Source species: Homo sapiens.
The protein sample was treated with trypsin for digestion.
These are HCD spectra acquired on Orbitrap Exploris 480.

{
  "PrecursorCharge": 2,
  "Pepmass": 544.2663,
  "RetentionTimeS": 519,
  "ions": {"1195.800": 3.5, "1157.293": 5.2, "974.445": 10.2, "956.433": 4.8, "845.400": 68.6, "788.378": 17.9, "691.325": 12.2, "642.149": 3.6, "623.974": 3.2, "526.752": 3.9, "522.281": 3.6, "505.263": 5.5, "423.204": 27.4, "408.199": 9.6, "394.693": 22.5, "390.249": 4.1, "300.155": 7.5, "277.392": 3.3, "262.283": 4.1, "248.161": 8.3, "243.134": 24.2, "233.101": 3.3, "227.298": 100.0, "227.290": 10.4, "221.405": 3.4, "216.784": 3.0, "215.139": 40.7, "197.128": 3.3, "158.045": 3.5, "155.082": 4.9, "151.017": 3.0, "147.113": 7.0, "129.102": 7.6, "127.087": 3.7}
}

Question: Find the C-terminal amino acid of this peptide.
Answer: That is lysine (K).

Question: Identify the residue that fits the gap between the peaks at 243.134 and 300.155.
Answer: Difference 57.021, in line with glycine (G) (residue mass 57.021).

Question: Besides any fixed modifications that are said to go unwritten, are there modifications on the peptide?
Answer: Nope.

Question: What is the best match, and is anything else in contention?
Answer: LEGPGEQETK
Est. probability: 0.99
Could also be: none

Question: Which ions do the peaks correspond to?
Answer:
127.087: internal GP-CO
129.102: y1-H2O
147.113: y1
155.082: internal GP
215.139: a2
243.134: b2
248.161: y2
300.155: b3
394.693: y7^2
423.204: y8^2
505.263: y4
691.325: y6
788.378: y7
845.400: y8
956.433: y9-H2O
974.445: y9

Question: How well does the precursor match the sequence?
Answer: The error is -1.2 ppm relative to the theoretical m/z of 544.2669.

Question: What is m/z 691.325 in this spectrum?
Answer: The signal at m/z 691.325 is annotated y6: the last 6 residues (GEQETK), charge 1+.